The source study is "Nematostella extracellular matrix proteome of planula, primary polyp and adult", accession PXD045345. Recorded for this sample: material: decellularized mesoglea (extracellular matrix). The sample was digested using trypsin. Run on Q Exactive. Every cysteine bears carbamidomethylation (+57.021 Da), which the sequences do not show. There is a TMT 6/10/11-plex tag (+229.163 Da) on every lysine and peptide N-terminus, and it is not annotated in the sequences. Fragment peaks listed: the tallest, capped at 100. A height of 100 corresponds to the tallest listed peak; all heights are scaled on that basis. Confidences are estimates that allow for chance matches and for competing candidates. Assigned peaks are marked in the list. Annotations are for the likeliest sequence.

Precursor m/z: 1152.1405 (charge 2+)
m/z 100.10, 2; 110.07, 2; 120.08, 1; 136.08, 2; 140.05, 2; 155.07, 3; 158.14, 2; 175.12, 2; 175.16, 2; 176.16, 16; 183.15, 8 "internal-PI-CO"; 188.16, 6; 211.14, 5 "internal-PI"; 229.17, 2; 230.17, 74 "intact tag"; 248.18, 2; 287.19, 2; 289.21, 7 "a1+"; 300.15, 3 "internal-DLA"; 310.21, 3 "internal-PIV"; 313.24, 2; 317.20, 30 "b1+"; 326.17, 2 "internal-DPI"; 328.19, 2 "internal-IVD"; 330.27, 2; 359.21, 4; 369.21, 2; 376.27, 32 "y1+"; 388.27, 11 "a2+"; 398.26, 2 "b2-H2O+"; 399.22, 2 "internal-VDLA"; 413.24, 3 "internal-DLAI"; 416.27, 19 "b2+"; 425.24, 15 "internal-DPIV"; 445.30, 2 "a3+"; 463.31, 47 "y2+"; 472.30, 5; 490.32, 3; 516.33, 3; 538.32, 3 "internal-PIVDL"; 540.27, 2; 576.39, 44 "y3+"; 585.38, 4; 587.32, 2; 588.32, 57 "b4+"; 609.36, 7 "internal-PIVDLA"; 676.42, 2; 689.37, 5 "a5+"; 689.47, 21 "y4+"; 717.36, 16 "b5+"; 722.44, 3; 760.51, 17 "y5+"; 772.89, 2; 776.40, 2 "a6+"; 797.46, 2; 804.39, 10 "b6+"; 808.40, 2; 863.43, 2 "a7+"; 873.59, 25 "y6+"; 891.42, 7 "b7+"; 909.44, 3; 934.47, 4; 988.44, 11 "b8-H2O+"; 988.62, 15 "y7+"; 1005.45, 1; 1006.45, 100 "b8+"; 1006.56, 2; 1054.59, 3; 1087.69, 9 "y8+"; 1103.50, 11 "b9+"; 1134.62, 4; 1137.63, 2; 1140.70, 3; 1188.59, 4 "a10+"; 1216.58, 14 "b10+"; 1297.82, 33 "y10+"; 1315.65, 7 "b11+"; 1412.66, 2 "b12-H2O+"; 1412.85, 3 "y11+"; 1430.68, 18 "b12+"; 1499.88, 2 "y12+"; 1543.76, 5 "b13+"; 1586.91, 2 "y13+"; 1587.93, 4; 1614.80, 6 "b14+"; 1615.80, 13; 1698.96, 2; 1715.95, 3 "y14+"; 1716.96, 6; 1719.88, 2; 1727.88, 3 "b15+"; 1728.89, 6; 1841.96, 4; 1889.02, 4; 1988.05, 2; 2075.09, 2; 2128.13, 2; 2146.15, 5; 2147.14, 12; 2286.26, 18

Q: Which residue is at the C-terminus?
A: Residue: lysine (K).

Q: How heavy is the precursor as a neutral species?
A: 2302.266 Da; that is (m/z − 1.00728) times 2.

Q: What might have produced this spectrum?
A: SVGDESSDPIVDLAILSK, 0.99

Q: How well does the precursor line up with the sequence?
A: The theoretical value, m/z 1152.1410, yields a relative error of -0.4 ppm.

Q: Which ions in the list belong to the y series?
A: y1, y2, y3, y4, y5, y6, y7, y8, y10, y11, y12, y13 and y14.

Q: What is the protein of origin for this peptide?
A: GDP-fucose protein O-fucosyltransferase 1 (NEMVEDRAFT_v1g124761, A7SNE9), residues 311 to 328.